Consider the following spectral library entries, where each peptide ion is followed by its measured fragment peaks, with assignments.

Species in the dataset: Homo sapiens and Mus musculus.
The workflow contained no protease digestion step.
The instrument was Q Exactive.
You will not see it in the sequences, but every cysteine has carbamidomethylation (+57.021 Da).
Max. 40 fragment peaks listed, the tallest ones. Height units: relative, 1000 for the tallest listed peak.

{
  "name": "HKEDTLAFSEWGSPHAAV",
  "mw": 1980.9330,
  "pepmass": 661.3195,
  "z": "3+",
  "moz": [102.055, 110.071, 120.080, 129.102, 136.076, 159.091, 178.053, 191.117, 217.080, 235.118, 377.191, 397.221, 422.218, 432.194, 450.208, 494.269, 521.243, 581.297, 620.309, 636.285, 638.323, 682.315, 696.364, 707.321, 724.357, 757.332, 767.399, 795.396, 807.377, 824.397, 852.346, 914.467, 923.394, 942.464, 953.434, 1040.473, 1089.494, 1140.529, 1158.529, 1320.193],
  "RelativeIntensity": [170, 264, 1000, 327, 146, 543, 206, 80, 121, 183, 134, 132, 95, 78, 143, 557, 173, 111, 84, 107, 472, 76, 198, 78, 136, 112, 291, 518, 178, 786, 80, 170, 74, 131, 150, 275, 132, 267, 234, 156],
  "assignment": ["Imm-E", "Imm-H", "Imm-F", "", "", "Imm-W", "", "", "internal-DT", "internal-PH", "b3-H2O+", "y4+", "", "", "", "y5+", "", "y6+", "y7-H2O+", "", "y7+", "", "a6+", "b6-NH3+", "b6+", "", "a7+", "b7+", "", "y8+", "", "a8+", "", "b8+", "y9+", "y10+", "", "b10-H2O+", "b10+", ""]
}
Confidence: confident, 99%

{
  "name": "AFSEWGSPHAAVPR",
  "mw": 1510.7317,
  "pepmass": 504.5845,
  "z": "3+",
  "moz": [110.071, 120.081, 130.065, 159.091, 171.076, 175.119, 189.087, 191.117, 217.081, 219.112, 235.120, 244.108, 255.145, 272.171, 288.134, 299.061, 306.145, 331.140, 371.239, 442.276, 460.182, 513.314, 530.276, 599.116, 650.371, 660.356, 729.414, 747.426, 816.447, 834.459, 873.469, 891.477, 1060.533, 1077.555, 1188.589, 1206.599, 1275.620, 1293.631, 1303.612, 1422.682],
  "RelativeIntensity": [41, 937, 33, 319, 33, 33, 101, 827, 93, 253, 78, 33, 42, 189, 65, 49, 53, 54, 70, 166, 45, 317, 52, 58, 368, 55, 32, 1000, 74, 192, 184, 615, 300, 790, 162, 97, 152, 523, 72, 65],
  "assignment": ["Imm-H", "Imm-F", "", "Imm-W", "", "y1+", "internal-SE-CO", "a2+", "internal-SE", "b2+", "internal-PH", "internal-WG", "y2-NH3+", "y2+", "b3-H2O+", "", "b3+", "internal-WGS", "y3+", "y4+", "internal-SEWG", "y5+", "y10-H2O++", "", "y6+", "", "", "y7+", "y8-H2O+", "y8+", "y9-H2O+", "y9+", "y10-NH3+", "y10+", "y11-H2O+", "y11+", "y12-H2O+", "y12+", "", "y13-H2O+"]
}
Confidence: confident, 99%